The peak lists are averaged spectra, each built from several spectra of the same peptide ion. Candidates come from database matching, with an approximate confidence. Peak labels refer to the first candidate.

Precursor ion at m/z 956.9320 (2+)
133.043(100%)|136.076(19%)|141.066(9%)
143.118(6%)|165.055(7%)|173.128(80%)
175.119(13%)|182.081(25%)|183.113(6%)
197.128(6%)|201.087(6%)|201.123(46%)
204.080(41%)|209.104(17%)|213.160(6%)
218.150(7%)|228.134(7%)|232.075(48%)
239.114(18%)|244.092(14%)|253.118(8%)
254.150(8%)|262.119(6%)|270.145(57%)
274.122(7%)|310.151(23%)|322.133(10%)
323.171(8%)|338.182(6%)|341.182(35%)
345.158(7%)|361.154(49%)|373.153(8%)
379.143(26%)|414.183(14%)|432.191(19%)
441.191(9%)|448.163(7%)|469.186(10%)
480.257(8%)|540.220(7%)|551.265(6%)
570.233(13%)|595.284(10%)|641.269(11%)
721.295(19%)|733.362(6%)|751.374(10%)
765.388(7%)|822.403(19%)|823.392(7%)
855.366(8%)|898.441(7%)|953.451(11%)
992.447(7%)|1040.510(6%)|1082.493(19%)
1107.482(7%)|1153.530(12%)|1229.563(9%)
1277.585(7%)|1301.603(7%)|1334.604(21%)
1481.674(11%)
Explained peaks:
182.08 → y1 +Y
253.12 → y2 +A
721.30 → y6
1107.48 → y10
1277.59 → y12 +GL
1334.60 → y13 +G
1481.67 → y14 +F
201.12 → b2 +SL
361.15 → b3 +C[+57.0215]
432.19 → b4 +A
992.45 → b10
183.11 → b2-H2O
414.18 → b4-H2O
173.13 → a2
228.13 → GGL internal
262.12 → FGG internal
310.15 → THA internal
338.18 → VTH internal
345.16 → LC[+57.0215]A internal
379.14 → C[+57.0215]AF internal
441.19 → THAM internal
469.19 → HAME internal
133.04 → C(cam) immonium
136.08 → Y immonium
Candidates, best first:
* SLC[+57.0215]AFGGLDAVTHAMEAY	very strong, 99%
Monoisotopic mass: 1911.8495 Da
Intensity explained: 50%
Bonds covered: 10 of 17
Species: Escherichia coli
Residues the ladder does not order: S1-L2, G7-L8, D9-A10, V11-T12, H13-E16

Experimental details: Material from Escherichia coli was analysed. The fragmentation method was HCD.